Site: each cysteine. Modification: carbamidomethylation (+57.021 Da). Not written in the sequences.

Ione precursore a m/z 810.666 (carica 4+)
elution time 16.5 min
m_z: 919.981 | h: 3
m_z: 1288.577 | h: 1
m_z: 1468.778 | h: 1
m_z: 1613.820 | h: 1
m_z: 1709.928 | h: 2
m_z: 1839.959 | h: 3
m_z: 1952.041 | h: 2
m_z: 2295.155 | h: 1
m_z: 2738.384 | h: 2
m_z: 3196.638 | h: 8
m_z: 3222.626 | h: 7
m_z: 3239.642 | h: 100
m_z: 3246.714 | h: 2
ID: DYEFASKYGLNIKPVILAADGSEPDLSQQA [0.50]; alternatively other [0.50]
Ions assigned: b16++ = 919.981 | b11 = 1288.577 | y16 = 1613.820 | b17 = 1952.041

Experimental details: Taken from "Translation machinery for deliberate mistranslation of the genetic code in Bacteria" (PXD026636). Sample: Escherichia coli. The study examines whether an unusual prolyl-tRNA synthetase isoform (ProRSx) and its tRNA (tRNAProA), found mainly in plant-pathogenic Streptomyces, let cells read GCU alanine codons as proline. A GFP-mCherry reporter protein was purified from Escherichia coli and analysed by mass spectrometry to detect Ala→Pro substitutions. Conditions of this sample: material: affinity-purified GFP-mCherry reporter protein; extract: trypsin and chymotrypsin digest. Protein digestion was performed with trypsin. The mass spectrometer was timsTOF Pro.